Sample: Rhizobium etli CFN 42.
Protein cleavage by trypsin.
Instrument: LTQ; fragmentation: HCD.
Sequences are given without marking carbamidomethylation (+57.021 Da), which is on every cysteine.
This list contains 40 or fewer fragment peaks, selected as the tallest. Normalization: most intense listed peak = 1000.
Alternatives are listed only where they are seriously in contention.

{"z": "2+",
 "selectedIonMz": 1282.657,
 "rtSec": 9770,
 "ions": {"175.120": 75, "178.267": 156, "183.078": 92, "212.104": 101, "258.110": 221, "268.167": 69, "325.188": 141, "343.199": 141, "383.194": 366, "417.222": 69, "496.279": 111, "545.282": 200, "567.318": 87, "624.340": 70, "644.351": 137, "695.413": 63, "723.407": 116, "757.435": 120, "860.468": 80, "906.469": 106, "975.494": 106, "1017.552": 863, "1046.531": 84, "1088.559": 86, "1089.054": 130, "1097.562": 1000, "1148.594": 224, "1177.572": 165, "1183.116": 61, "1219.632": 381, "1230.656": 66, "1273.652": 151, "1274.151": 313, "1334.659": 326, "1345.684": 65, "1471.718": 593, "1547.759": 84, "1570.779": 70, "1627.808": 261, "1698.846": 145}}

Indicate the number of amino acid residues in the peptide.
Residues: 24.

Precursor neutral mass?
2563.299 Da, which is the difference m/z − 1.00728 multiplied by 2.

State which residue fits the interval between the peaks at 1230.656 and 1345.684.
They sit 115.028 apart, and that matches aspartate (D) (residue mass 115.027).

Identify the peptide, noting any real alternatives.
EAGIPGIDLAGVHDAMPYLVQQNR
Assignment confidence: very high, 99%

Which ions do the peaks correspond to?
175.120 = y1 | 183.078 = b2-H2O | 258.110 = b3 | 268.167 = int GIP | 325.188 = int GIPG | 383.194 = int PGID | 417.222 = y3 | 496.279 = int PGIDL | 545.282 = y4 | 567.318 = int PGIDLA | 644.351 = y5 | 757.435 = y6 | 906.469 = y16^2 | 1017.552 = y8 | 1088.559 = y20-H2O^2 | 1089.054 = y20-NH3^2 | 1097.562 = y20^2 | 1148.594 = y9 | 1219.632 = y10 | 1230.656 = b13 | 1273.652 = precursor-H2O^2 | 1274.151 = precursor-NH3^2 | 1334.659 = y11 | 1345.684 = b14 | 1471.718 = y12 | 1547.759 = b16 | 1570.779 = y13 | 1627.808 = y14 | 1698.846 = y15

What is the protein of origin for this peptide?
Glutamate synthase small subunit protein (gltD, Q2K4B5), residues 245 to 268.